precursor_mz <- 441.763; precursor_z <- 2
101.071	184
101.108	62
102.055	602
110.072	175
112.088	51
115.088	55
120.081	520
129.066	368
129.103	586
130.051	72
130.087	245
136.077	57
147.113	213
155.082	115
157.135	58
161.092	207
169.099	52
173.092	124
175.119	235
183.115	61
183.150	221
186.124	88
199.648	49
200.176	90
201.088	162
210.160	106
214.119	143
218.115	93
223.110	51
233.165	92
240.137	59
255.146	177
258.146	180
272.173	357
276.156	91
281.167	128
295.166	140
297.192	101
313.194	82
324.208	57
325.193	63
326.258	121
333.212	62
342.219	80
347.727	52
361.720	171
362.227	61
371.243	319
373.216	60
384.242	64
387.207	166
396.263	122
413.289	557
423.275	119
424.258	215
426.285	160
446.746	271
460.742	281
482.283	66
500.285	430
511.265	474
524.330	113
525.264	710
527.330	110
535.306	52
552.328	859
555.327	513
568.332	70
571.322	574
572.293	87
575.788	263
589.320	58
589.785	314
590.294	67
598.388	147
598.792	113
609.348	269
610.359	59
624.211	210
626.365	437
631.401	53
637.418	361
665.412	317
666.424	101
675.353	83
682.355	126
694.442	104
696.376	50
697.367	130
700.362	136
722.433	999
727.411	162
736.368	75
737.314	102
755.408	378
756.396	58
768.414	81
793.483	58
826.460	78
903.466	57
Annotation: 161.092: y2 +AA | 218.115: y3 +G | 384.242: b4 | 552.328: b6 +PA | 665.412: b7 +I | 333.212: b7^2 | 722.433: b8 +G | 361.720: b8^2 | 793.483: b9 +A | 535.306: b6-NH3 | 324.208: b7-H2O^2 | 524.330: a6 | 637.418: a7 | 694.442: a8 | 112.088: imm R-NH3
Leading candidate: VRGAPAIGAA
Certainty: 0.99
Alternatives: none found
Modifications: none
Share of listed intensity explained: 19%
Cleavages seen: 5 of 9
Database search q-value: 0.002
Measured neutral mass: 881.511 Da
Termini: one end was not made by the enzyme

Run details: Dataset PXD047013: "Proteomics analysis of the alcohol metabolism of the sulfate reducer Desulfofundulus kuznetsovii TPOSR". Sample source (organism): Desulfofundulus sp. TPOSR. The sample: strain: TPOSR (DSM 110707); genome: GCF_011393055.1; material: cells; treatment: lactate (20 mM) as electron donor; time: mid-exponential phase. The sample was digested using trypsin. Instrument: Orbitrap Exploris 480; fragmentation: HCD.